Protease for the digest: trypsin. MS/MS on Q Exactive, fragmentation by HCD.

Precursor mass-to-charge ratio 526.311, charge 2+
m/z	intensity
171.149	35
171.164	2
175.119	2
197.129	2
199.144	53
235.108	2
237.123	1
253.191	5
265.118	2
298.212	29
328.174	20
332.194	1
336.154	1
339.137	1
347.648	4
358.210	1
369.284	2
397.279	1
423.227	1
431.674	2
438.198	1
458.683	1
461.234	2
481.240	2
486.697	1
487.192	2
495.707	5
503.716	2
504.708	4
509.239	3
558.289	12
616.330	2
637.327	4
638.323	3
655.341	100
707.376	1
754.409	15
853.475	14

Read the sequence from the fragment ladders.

The precursor at m/z 526.311 with charge 2+ has a neutral mass of 1050.607 Da.

Series: y; read from: C-terminus; start: water plus a proton (19.018):
y ion 332.194: +313.176 = residues not identified by this step
y ion 461.234: +129.040 = E
y ion 558.289: +97.055 = P
y ion 655.341: +97.052 = P
y ion 754.409: +99.068 = V
y ion 853.475: +99.066 = V
Gap between the last y ion and the whole peptide (MH+): 198.14 = maybe V + V

b ladder, read from the N-terminal end, beginning with a proton (1.007):
b2 199.144: +198.137 = maybe V + V
b3 298.212: +99.068 = V
b4 397.279: +99.067 = V

Putting the steps together: [gap 198.137]VVPPE[gap 313.176]. This is not a full sequence.

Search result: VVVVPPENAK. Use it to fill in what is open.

198.137 = VV (calculated 198.137)
313.176 = NAK (calculated 313.175)
Peptide mass: 1050.607 Da (calculated).

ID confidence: near certain, 99%
Marked peaks: 171.149 a2, 197.129 int(VP), 199.144 b2, 298.212 b3, 328.174 y6++, 332.194 y3, 369.284 a4, 397.279 b4, 423.227 int(VPPE), 438.198 int(PPEN), 461.234 y4, 509.239 int(PPENA), 558.289 y5, 637.327 y6-H2O, 655.341 y6, 754.409 y7, 853.475 y8